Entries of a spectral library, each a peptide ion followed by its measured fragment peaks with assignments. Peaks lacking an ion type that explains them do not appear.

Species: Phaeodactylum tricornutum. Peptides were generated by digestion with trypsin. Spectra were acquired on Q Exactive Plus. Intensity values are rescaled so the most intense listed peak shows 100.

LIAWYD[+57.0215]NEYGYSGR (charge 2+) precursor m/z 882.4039
(136.075, 32) "imm. Y"
(158.092, 8) "y_1-NH3"
(159.091, 59) "imm. W"
(175.118, 26) "y_1"
(199.180, 81) "a_2"
(216.097, 34) "int(NE-CO)"
(227.175, 68) "b_2"
(230.128, 15) "int(AW-CO)"
(232.140, 10) "y_2"
(244.092, 4) "int(NE)"
(258.123, 27) "int(AW)"
(298.211, 34) "b_3"
(319.172, 16) "y_3"
(336.117, 7) "int(YD[+57.0215])"
(421.184, 4) "int(AWY)"
(482.236, 8) "y_4"
(539.255, 27) "y_5"
(702.319, 40) "y_6"
(831.356, 14) "y_7"
(945.403, 26) "y_8"
(1100.420, 4) "y_9-NH3"
(1117.451, 66) "y_9"
(1280.516, 100) "y_10"
(1466.581, 40) "y_11"
(1537.631, 49) "y_12"
P(correct): 90%

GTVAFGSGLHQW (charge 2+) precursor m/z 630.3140
(101.071, 7) "imm. Q"
(110.071, 26) "imm. H"
(120.081, 60) "imm. F"
(131.081, 11) "a_2"
(141.065, 12) "b_2-H2O"
(143.117, 12) "int(VA-CO)"
(159.076, 16) "b_2"
(159.091, 6) "imm. W"
(171.112, 11) "int(VA)"
(173.128, 6) "int(TV-CO)"
(183.112, 3) "int(TV-H2O)"
(184.071, 5) "int(GSG-H2O)"
(191.117, 13) "int(AF-CO)"
(201.123, 8) "int(TV)"
(202.081, 3) "int(GSG)"
(205.096, 7) "y_1"
(219.113, 7) "int(AF)"
(240.134, 100) "b_3-H2O"
(258.144, 32) "b_3"
(266.124, 24) "int(HQ)"
(276.133, 3) "int(AFG)"
(301.186, 6) "a_4"
(308.171, 5) "int(GLH)"
(311.170, 6) "b_4-H2O"
(315.143, 10) "y_2-H2O"
(316.126, 7) "y_2-NH3"
(329.181, 16) "b_4"
(333.155, 8) "y_2"
(395.201, 4) "int(SGLH)"
(436.230, 4) "int(GLHQ)"
(458.243, 4) "b_5-H2O"
(470.212, 33) "y_3"
(640.316, 6) "y_5"
(709.337, 4) "y_6-H2O"
(710.324, 3) "y_6-NH3"
(727.348, 21) "y_6"
(766.360, 4) "y_7-H2O"
(767.342, 5) "y_7-NH3"
(784.371, 35) "y_7"
(914.417, 5) "y_8-NH3"
(931.439, 25) "y_8"
(985.447, 3) "y_9-NH3"
(1002.478, 18) "y_9"
P(correct): 99%